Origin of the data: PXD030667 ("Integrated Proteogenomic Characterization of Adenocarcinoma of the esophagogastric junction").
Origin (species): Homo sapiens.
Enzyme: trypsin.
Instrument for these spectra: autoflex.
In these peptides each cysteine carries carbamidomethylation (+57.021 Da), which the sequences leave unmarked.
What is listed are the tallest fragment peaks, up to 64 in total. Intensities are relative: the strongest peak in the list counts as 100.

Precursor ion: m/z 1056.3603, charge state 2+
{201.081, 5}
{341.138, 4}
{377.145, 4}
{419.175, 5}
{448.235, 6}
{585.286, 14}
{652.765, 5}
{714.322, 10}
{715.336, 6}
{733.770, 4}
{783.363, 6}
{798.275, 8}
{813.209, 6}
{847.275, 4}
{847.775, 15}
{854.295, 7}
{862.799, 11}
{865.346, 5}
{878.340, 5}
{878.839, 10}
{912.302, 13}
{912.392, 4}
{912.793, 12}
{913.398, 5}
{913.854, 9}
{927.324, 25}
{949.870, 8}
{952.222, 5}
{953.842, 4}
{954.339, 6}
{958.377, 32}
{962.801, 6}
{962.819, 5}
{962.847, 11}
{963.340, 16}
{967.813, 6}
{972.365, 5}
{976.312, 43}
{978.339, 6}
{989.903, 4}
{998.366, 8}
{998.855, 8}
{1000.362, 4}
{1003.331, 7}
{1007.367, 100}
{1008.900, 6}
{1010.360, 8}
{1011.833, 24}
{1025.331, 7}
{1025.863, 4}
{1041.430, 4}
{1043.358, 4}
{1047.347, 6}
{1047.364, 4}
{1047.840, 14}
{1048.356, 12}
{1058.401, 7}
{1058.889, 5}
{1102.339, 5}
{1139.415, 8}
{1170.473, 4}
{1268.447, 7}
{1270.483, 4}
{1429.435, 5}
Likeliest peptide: RQYHES[Phospho]EEES[Phospho]EEEEAA
P(correct): 0.99
Other candidates: none close
PTMs: phosphorylation on S6 and phosphorylation on S10
Molecular formula: C78H116N22O43P2
Matched intensity: 58%
Bond coverage: 9 of 15
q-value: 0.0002
Protein: Probable RNA-binding protein EIF1AD (EIF1AD, Q8N9N8)
Protein positions: 150-165
Taxon: Homo sapiens
Precursor neutral mass: 2110.706 Da
Peak labels:
| m/z | ion |
|---|---|
| 419.18 | y4 |
| 448.24 | b3 |
| 585.29 | b4 |
| 714.32 | b5 |
| 733.77 | b11-H3PO4++ |
| 783.36 | b6-H3PO4 |
| 798.28 | b12-H3PO4++ |
| 847.28 | b12++ |
| 862.80 | b13-H3PO4++ |
| 912.39 | b7-H3PO4 |
| 927.32 | b14-H3PO4++ |
| 962.85 | b15-H3PO4++ |
| 963.34 | b15-H3PO4++ 13C |
| 967.81 | b14-NH3++ |
| 976.31 | b14++ |
| 1003.33 | b15-NH3++ |
| 1007.37 | prec-H3PO4++ |
| 1010.36 | b7 |
| 1011.83 | b15++ |
| 1041.43 | b8-H3PO4 |
| 1047.35 | prec-H2O++ |
| 1047.84 | prec-NH3++ |
| 1102.34 | y9 |
| 1139.42 | b8 |
| 1170.47 | b9-H3PO4 |
| 1268.45 | b9 |
| 1429.44 | y12-H3PO4 |